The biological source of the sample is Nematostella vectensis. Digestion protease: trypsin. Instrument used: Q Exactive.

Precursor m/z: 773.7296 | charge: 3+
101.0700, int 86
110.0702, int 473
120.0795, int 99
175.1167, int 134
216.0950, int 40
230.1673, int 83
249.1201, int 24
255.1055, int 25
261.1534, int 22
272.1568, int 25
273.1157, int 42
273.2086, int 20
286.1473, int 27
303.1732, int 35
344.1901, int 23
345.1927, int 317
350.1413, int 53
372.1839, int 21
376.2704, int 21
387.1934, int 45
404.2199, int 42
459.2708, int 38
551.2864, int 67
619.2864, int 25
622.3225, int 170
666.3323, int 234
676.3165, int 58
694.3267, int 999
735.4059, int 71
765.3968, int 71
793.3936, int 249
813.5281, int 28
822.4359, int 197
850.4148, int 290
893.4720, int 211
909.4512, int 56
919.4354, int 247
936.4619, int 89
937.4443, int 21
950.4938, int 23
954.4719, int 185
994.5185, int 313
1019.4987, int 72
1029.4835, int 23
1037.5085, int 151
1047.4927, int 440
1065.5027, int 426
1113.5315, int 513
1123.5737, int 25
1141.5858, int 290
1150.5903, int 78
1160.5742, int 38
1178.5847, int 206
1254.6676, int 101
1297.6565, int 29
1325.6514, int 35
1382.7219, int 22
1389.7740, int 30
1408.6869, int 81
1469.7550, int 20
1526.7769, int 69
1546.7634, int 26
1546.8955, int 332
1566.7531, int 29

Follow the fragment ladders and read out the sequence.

Precursor: m/z 773.7296; charge: 3+; neutral mass: 2318.167 Da.

y series, C-terminal residue first, counted from water plus a proton (19.018):
y1 175.1167: +156.0989 = R
y(n) 303.1732: +128.0565 = tentatively Q, or A + G, order unknown
y(n) 404.2199: +101.0467 = T
y(n) 551.2864: +147.0665 = F
y(n) 622.3225: +71.0361 = A
y(n) 735.4059: +113.0834 = L/I
y(n) 822.4359: +87.0300 = S
y(n) 893.4720: +71.0361 = A
y(n) 994.5185: +101.0465 = T
y(n) 1141.5858: +147.0673 = F
y(n) 1254.6676: +113.0818 = L/I
y(n) 1382.7219: +128.0543 = Q
y(n) 1469.7550: +87.0331 = S
y(n) 1526.7769: +57.0219 = G
What remains between the final y ion and the whole peptide (MH+)? 792.40 = an unresolved gap

Reading from the N-terminal end, the b series starts at a proton (1.007):
b1 345.1927: +344.1854 = D with the terminal +229.16
b(n) 694.3267: +349.1340 = tentatively W + Y, order unknown
b(n) 793.3936: +99.0669 = V
b(n) 850.4148: +57.0212 = G
b(n) 937.4443: +87.0295 = S
b(n) 1065.5027: +128.0584 = Q
b(n) 1178.5847: +113.0820 = L/I
b(n) 1325.6514: +147.0667 = F

So far the sequence reads (tmt)-D[349.1340 Da]VGSQLFTASLAFT[128.0565 Da]R, with masses in place of the unread parts. L = Leu or Ile.

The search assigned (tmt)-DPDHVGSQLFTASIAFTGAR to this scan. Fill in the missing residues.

349.1340 Da is PDH, whose residues add up to 349.139.
128.0565 Da is GA, whose residues add up to 128.059.
Whole peptide: calculated 2318.186 Da, measured 2318.167.

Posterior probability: 99%
Peak labels:
694.3267: b4
110.0702: imm H
1047.4927: b8-H2O
1065.5027: b8
345.1927: b1
994.5185: y10
1141.5858: y11
850.4148: b6
793.3936: b5
919.4354: b7-H2O
666.3323: a4
893.4720: y9
1178.5847: b9
822.4359: y8
622.3225: y6
1037.5085: b18++
175.1167: y1
1254.6676: y12
120.0795: imm F
101.0700: imm Q
230.1673: tag ion
1408.6869: b11-H2O
1150.5903: a9
735.4059: y7
765.3968: a5
1526.7769: y15
551.2864: y5
676.3165: b4-H2O
909.4512: a7
350.1413: int(PDH)
387.1934: y4-NH3
273.1157: int(GSQ)
404.2199: y4
216.0950: int(SQ)
1160.5742: b9-H2O
1325.6514: b10
303.1732: y3
1566.7531: b13-H2O
1297.6565: a10
286.1473: y3-NH3
255.1055: int(GSQ-H2O)
1123.5737: y11-H2O
272.1568: int(ASI)
249.1201: int(FT)
1382.7219: y13
372.1839: int(VGSQ)
937.4443: b7
1469.7550: y14